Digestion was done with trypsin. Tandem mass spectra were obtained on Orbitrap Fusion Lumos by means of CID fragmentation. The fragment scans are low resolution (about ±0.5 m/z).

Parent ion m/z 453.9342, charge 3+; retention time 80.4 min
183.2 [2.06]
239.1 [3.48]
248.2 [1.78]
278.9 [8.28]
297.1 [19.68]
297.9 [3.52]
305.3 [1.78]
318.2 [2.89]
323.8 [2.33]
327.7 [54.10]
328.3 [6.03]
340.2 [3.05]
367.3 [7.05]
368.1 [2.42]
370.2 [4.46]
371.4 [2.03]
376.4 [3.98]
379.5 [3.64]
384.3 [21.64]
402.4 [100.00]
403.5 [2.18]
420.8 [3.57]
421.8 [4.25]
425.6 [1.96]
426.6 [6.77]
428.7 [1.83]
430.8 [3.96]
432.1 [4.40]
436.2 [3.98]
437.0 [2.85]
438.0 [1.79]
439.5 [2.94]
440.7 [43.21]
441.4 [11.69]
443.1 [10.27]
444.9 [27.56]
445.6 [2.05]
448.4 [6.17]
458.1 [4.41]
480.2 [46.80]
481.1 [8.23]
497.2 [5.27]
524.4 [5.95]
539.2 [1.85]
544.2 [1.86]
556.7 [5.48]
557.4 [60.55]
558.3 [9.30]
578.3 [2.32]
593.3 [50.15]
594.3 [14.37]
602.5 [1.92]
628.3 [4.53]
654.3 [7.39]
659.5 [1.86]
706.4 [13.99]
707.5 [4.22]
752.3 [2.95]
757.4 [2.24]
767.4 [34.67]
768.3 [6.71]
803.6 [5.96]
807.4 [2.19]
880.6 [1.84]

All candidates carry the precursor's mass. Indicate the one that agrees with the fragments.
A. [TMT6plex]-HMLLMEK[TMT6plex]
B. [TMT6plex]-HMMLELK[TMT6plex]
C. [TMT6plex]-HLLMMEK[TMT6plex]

Choice C ([TMT6plex]-HLLMMEK[TMT6plex]).

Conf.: fairly confident
Peaks accounted for: b3++ (297.1), b1 (367.3), b1 13C (368.1), y1 (376.4), y4++ (384.3), y5++ (440.7), b2 (480.2), b2 13C (481.1), b3 (593.3), b3 13C (594.3), b4-H2O (706.4), b4-H2O 13C (707.5), y4 (767.4), y4 13C (768.3), y5 (880.6)